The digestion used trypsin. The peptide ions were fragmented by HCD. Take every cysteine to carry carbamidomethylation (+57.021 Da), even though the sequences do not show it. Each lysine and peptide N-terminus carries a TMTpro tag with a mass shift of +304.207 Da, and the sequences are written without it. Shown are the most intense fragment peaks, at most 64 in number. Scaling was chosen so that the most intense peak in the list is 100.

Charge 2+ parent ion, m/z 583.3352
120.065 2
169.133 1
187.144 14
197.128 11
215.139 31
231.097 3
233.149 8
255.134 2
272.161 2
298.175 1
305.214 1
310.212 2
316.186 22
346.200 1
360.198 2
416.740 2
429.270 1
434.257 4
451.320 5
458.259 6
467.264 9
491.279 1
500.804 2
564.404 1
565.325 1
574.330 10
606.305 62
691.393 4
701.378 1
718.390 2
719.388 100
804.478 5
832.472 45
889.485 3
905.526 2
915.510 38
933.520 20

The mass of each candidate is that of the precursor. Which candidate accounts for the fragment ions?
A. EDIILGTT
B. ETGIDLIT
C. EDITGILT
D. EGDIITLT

D, sequence EGDIITLT. In terms of matched b and y ions, the counts are 2 for A, 4 for B, 4 for C and 8 for D.

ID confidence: 85%
Runners-up: EGDLITLT (15%)
Interpreted peaks (best match): y1 = 120.065 | y2-H2O = 215.139 | y2 = 233.149 | cleaved tag = 305.214 | y3-H2O = 316.186 | y4-H2O = 429.270 | b1 = 434.257 | b2 = 491.279 | p-H2O²⁺ = 574.330 | b3 = 606.305 | a4 = 691.393 | b4-H2O = 701.378 | b4 = 719.388 | a5 = 804.478 | b5 = 832.472 | a6 = 905.526 | b6-H2O = 915.510 | b6 = 933.520